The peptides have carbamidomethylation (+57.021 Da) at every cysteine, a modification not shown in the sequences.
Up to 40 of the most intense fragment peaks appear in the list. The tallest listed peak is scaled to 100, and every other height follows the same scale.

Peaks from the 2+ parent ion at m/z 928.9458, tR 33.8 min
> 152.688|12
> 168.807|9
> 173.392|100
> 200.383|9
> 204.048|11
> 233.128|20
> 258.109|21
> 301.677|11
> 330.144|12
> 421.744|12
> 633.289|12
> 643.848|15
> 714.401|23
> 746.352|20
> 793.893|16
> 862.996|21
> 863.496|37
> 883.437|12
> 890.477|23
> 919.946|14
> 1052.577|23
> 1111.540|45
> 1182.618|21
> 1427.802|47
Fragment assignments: {"y7": 746.35, "b6": 633.29, "b8": 883.44, "b10": 1111.54, "b15-H2O(2+)": 793.89, "parent-H2O(2+)": 919.95}
Sequences that fit:
1) SDVTMVLHLDPATHSAY 60%
2) something unlisted 40%
Observed mass: 1855.877 Da

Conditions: Derived from Ferrimicrobium acidiphilum DSM 19497. Digestion was done with trypsin. For these measurements the instrument was Orbitrap Fusion and fragmentation was done by HCD.